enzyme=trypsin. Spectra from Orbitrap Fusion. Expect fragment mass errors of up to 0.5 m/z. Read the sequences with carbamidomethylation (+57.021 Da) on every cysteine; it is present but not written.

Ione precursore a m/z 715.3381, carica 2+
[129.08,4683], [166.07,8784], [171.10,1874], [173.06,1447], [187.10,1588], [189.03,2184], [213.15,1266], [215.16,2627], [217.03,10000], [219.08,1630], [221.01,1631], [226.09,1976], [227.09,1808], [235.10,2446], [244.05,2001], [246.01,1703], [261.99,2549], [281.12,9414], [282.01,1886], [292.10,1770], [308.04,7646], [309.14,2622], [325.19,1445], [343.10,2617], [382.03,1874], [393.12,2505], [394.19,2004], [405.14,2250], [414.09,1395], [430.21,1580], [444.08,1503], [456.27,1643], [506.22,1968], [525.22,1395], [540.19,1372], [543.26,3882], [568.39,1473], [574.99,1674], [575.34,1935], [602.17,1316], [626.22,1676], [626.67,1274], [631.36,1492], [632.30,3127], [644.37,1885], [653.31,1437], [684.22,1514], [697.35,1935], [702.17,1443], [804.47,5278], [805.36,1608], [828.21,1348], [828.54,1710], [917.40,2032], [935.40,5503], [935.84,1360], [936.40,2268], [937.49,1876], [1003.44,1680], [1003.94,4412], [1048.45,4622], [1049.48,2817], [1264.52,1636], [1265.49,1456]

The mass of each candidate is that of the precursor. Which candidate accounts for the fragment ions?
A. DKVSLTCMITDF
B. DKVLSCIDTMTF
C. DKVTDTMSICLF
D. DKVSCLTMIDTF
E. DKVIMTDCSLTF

Candidate A.

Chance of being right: 0.99
Explained peaks: 166.07 is y1, 226.09 is b2-H2O, 244.05 is b2, 281.12 is y2, 325.19 is b3-H2O, 343.10 is b3, 382.03 is y3, 430.21 is b4, 525.22 is b5-H2O, 543.26 is b5, 626.22 is y5, 644.37 is b6, 804.47 is b7, 805.36 is b7+i, 917.40 is b8-H2O, 935.40 is b8, 1048.45 is b9, 1049.48 is b9+i, 1264.52 is b11, 1265.49 is b11+i